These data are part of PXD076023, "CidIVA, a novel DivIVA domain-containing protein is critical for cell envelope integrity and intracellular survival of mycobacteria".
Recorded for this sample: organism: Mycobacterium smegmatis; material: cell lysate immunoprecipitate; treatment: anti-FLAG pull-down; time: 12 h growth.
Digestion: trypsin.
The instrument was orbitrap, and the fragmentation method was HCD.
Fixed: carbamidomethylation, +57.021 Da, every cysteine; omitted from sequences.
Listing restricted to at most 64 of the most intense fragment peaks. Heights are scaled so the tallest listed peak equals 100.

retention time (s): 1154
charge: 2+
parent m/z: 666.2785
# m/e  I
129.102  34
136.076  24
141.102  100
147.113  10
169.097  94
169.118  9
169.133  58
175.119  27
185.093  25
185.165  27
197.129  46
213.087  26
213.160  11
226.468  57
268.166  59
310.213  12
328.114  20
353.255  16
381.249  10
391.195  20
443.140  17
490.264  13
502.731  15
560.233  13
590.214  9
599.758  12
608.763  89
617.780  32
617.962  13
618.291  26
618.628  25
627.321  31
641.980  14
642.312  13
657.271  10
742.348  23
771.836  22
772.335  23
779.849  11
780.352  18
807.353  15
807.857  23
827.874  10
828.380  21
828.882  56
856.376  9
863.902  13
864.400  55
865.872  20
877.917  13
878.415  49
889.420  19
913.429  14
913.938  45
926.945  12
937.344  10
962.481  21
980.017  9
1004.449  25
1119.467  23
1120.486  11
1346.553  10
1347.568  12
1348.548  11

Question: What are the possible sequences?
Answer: DPDDFDHVTDR
Confidence: secure
Other contenders: none in contention

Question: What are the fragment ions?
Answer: y1 (175.119); a2 (185.093); b2 (213.087); b3 (328.114); y3 (391.195); b4 (443.140); y4 (490.264); y8++ (502.731); y9++ (560.233); b5 (590.214); y10-H2O++ (599.758); y10++ (608.763); y5 (627.321); parent-H2O++ (657.271); y6 (742.348); y7 (889.420); y8 (1004.449); y9 (1119.467)

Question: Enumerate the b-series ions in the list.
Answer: b2, b3, b4 and b5.

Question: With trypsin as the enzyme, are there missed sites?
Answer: No, none.